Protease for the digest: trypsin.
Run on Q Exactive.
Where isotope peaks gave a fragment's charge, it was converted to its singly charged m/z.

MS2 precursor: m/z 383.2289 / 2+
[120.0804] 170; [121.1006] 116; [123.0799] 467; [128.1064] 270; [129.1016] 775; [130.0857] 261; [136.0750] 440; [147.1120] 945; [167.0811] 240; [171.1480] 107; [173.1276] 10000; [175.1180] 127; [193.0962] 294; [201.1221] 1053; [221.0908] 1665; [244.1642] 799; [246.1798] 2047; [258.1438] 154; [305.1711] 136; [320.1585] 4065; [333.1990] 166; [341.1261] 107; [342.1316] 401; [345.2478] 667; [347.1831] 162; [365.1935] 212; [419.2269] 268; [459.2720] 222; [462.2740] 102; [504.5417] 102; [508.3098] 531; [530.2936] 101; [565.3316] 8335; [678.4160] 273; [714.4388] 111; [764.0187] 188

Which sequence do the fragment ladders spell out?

For the precursor at m/z 383.2289 in charge state 2+, the neutral mass is 764.443 Da.

y series (read from the C-terminus; start 19.018, water plus a proton):
y1 147.1120: +128.0942 = K
y2 246.1798: +99.0678 = V
y3 345.2478: +99.0680 = V
y4 508.3098: +163.0620 = Y
y5 565.3316: +57.0218 = G
y6 678.4160: +113.0844 = L/I
Last y -> MH+ (whole peptide): 87.03 = S

Beginning at a proton (1.007), read the b ions from the N-terminus:
b2 201.1221: +200.1148 = possibly L/I + S, or T + V (order not shown)
b3 258.1438: +57.0217 = G

SLGYVVK, calculated mass 764.443 Da, is the peptide that was matched. The mass differences alone cannot distinguish L from I.

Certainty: 0.99
Labelled peaks: y1-H2O (129.1016); y1-NH3 (130.0857); Y immonium (136.0750); y1 (147.1120); a2 (173.1276); internal GY-CO (193.0962); b2 (201.1221); internal GY (221.0908); y2 (246.1798); b3 (258.1438); internal GYV (320.1585); y3 (345.2478); internal GYVV (419.2269); y4 (508.3098); y5 (565.3316); y6 (678.4160)